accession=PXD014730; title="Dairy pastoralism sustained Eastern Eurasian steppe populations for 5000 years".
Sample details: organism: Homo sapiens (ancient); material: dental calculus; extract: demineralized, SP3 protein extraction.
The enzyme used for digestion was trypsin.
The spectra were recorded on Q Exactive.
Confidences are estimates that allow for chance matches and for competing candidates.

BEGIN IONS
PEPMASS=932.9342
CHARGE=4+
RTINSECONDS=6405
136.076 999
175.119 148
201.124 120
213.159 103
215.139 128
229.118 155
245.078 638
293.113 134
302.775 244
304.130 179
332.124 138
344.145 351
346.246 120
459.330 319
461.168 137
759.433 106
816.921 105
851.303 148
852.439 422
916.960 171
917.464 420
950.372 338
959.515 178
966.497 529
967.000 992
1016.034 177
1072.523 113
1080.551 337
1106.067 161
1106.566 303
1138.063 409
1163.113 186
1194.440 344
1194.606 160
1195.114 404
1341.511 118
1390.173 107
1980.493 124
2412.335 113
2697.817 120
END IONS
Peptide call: EGYEQDEVDEFLDEVVEAM[Oxidation]RQLEAENADLKAK, probability 90%
Elemental formula: C158H246N40O62S
Calculated monoisotopic mass: 3727.7047 Da
Precursor error: +0.8 ppm
Explained intensity: 82%
Cleavages seen: 15 of 31
Measured neutral mass: 3727.708 Da
Stretches of unproven order: E1-E7, D9-E10, M19-E23, A24-E25, N26-D28, K30-K32
Annotation: {"Y immonium": 136.076, "y2-NH3": 201.124, "internal-EV": 229.118, "internal-DE": 245.078, "internal-YE": 293.113, "b3-H2O": 332.124, "internal-DEV": 344.145, "y3": 346.246, "y4": 459.330, "b4-H2O": 461.168, "y7": 759.433, "y14++": 816.921, "b7": 851.303, "y15++": 852.439, "y16++": 916.960, "b8": 950.372, "y9": 959.515, "y17++": 966.497, "y17++ iso1": 967.000, "y18++": 1016.034, "y19++": 1080.551, "y20-CH4SO++": 1106.067, "y20-CH4SO++ iso1": 1106.566, "y20++": 1138.063, "b10": 1194.440, "y21++": 1194.606, "y21++ iso1": 1195.114, "b11": 1341.511, "y24++": 1390.173}